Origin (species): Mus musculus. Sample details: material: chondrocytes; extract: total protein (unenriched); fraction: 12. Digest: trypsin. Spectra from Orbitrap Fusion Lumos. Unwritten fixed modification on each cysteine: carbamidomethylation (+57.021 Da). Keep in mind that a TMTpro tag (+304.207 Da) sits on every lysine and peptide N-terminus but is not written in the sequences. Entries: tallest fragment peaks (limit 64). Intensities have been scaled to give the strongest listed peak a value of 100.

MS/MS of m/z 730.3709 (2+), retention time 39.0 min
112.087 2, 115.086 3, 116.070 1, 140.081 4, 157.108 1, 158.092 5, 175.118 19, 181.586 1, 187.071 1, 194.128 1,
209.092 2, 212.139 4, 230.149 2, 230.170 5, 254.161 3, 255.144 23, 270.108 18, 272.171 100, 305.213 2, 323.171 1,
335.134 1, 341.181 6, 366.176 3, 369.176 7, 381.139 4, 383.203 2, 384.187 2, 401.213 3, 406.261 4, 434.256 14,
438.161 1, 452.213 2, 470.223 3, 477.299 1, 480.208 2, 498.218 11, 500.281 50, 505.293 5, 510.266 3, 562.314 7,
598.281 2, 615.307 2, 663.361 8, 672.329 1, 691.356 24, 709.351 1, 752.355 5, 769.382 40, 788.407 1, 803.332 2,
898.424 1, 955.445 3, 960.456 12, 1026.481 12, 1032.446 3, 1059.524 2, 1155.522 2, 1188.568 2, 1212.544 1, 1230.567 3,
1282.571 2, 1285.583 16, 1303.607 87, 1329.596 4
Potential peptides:
1) EAGEPGDVEPR | near certain, 99%
PTMs: only the fixed ones; Elemental formula: C55[13C]7H99N15[15N]2O23; Monoisotopic mass: 1458.7275 Da; Bonds covered: 10 of 10; Taxon: Mus musculus; Stretches of unproven order: none
Fragment assignments: 112.087 imm(R-NH3), 157.108 y1-H2O, 158.092 y1-NH3, 175.118 y1, 187.071 GE internal, 254.161 y2-H2O, 255.144 y2-NH3, 270.108 PGD internal, 272.171 y2, 305.213 whole tag, 369.176 PGDV internal, 383.203 y3-H2O, 384.187 y3-NH3, 401.213 y3, 406.261 a1, 434.256 b1, 477.299 a2, 498.218 PGDVE internal, 500.281 y4, 505.293 b2, 562.314 b3, 598.281 y5-NH3, 615.307 y5, 663.361 a4, 672.329 y6, 691.356 b4, 752.355 y7-NH3, 769.382 y7, 788.407 b5, 898.424 y8, 955.445 y9, 960.456 b7, 1026.481 y10, 1059.524 b8, 1188.568 b9